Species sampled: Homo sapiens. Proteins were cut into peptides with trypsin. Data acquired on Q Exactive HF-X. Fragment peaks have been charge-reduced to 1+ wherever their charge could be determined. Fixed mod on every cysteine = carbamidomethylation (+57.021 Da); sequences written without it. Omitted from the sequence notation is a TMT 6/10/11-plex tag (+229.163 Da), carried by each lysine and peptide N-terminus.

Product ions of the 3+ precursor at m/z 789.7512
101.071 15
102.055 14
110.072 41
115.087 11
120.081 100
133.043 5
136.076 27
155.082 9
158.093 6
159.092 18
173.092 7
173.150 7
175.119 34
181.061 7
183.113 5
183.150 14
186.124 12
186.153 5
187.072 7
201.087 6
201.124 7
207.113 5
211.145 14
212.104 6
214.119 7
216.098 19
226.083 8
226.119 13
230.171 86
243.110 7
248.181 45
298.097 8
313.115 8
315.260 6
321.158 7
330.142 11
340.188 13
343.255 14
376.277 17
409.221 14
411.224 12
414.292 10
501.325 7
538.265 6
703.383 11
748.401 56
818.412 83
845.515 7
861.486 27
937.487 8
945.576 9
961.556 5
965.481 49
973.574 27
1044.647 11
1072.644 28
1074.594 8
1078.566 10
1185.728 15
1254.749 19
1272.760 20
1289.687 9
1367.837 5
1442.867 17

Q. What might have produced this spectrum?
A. LASSDDFISQNVIPLEAYR 99%

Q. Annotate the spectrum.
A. imm Q at 101.071; imm E at 102.055; imm F at 120.081; imm Y at 136.076; y1-NH3 at 158.093; internal EA-CO at 173.092; y1 at 175.119; internal IS-H2O at 183.113; internal IP-CO at 183.150; internal NV-CO at 186.124; internal EA at 201.087; internal IS at 201.124; internal IP at 211.145; internal NV at 214.119; internal SQ at 216.098; tag ion at 230.171; internal QN at 243.110; a1 at 315.260; y2-NH3 at 321.158; internal SQN at 330.142; internal PLE at 340.188; b1 at 343.255; y3 at 409.221; internal PLEA at 411.224; b2 at 414.292; b3 at 501.325; y4 at 538.265; b5 at 703.383; y6 at 748.401; b6 at 818.412; y7 at 861.486; a7 at 937.487; b7 at 965.481; y9 at 1074.594; b8 at 1078.566; y11 at 1289.687

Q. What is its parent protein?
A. Zinc finger protein 644 (ZNF644, Q9H582), residues 1111 to 1129.

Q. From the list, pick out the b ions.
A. b1, b2, b3, b5, b6, b7 and b8.

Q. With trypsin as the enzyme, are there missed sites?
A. No missed cleavages.

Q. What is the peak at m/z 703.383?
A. m/z 703.383 is b5: the first 5 residues (LASSD), charge 1+.